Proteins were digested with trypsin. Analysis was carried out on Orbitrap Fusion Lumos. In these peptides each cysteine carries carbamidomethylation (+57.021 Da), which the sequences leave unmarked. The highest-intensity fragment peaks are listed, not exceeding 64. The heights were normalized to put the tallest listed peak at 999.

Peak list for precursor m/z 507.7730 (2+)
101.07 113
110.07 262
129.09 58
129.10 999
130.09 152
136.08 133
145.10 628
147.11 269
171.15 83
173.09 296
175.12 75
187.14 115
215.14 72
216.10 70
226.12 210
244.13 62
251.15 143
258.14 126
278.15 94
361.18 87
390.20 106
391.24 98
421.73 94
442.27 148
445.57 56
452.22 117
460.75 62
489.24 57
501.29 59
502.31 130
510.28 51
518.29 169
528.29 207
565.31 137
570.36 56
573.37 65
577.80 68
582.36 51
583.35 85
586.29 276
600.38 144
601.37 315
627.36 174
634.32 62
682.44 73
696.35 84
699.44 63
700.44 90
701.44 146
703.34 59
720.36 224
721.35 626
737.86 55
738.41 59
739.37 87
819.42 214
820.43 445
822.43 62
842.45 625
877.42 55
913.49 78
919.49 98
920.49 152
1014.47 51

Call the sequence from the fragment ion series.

The precursor sits at m/z 507.7730 with charge 2+, so the neutral mass is 1013.531 Da.

y ladder from the C-terminus, baseline water + proton = 19.018:
y1 147.11: +128.09 = K
y2 278.15: +131.04 = M
y3 391.24: +113.09 = L/I
y4 528.29: +137.05 = H
y5 627.36: +99.07 = V
y7 842.45: +215.09 = possibly N + T, or Q + S (order not shown)
y8 913.49: +71.04 = A
Spacing between the final y ion and MH+: 101.05 = T

These singly charged ions give only part of the sequence: TA[215.09 Da]VHLMK. Mass does not tell L from I, so L stands for either.

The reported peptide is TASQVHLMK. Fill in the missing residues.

- SQ: calculated 215.091, observed 215.09
The peptide's calculated mass is 1013.533 Da.

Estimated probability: 0.99
Labelled peaks:
129.10  y1-H2O+
145.10  a2+
842.45  y7+
173.09  b2+
147.11  y1+
110.07  H immonium
528.29  y4+
627.36  y5+
130.09  y1-NH3+
452.22  internal SQVH
101.07  Q immonium
391.24  y3+
421.73  y7++
278.15  y2+
913.49  y8+
510.28  y4-H2O+